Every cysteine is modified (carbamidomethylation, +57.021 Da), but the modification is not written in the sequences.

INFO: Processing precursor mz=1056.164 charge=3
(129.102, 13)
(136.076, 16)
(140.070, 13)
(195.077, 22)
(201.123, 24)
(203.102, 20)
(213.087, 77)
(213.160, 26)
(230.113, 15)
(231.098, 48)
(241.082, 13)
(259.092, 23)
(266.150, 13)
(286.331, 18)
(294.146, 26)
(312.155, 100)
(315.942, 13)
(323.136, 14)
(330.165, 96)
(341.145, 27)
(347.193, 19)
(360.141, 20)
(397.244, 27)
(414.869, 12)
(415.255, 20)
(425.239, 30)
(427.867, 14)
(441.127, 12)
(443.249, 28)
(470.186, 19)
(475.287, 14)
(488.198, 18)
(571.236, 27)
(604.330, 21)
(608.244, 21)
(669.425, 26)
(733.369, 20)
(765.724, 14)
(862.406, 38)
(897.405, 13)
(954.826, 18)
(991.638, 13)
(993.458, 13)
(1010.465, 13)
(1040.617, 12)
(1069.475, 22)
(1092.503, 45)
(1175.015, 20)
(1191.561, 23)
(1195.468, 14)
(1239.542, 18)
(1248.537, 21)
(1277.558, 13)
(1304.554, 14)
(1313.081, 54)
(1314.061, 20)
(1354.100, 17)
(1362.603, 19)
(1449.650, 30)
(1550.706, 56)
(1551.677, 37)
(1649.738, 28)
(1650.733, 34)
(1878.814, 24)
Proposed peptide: ETVIVEEQTEETQ(+0.98)VTEEVTEEEEKEAK
Match confidence: likely
Also possible: ETVIVEEQTEETQVTEEVTEEEEKEAK with an M+1 precursor (long shot); ETVIVEEQ(+0.98)TEETQVTEEVTEEEEKEAK (long shot)
Precursor neutral mass: 3165.470 Da
Ion assignments, assuming the first: {"129.102": "y1-H2O", "201.123": "y2-NH3", "203.102": "a2", "213.087": "b2-H2O", "213.160": "int VI", "230.113": "int QT", "231.098": "b2", "241.082": "int EE-H2O", "259.092": "int EE", "312.155": "b3-H2O", "330.165": "b3", "347.193": "y3", "360.141": "int TEE", "415.255": "a4", "425.239": "b4-H2O", "443.249": "b4", "475.287": "y4", "488.198": "int EEQT", "604.330": "y5", "733.369": "y6", "862.406": "y7", "1069.475": "y18²⁺", "1092.503": "y9", "1175.015": "y20-H2O²⁺", "1191.561": "y10", "1239.542": "y21-H2O²⁺", "1248.537": "y21²⁺", "1304.554": "y22-NH3²⁺", "1313.081": "y22²⁺", "1354.100": "y23-NH3²⁺", "1362.603": "y23²⁺", "1449.650": "y12", "1550.706": "y13"}

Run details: The origin of the sample is Homo sapiens. Conditions of this sample: clinical group: histologically normal; time: adult; material: spinal cord; extract: basic reversed-phase peptide fractionation; method: basic reversed-phase fractionation, LTQ Orbitrap Elite; fraction: 08. Digested with trypsin. How were the ions fragmented? By HCD.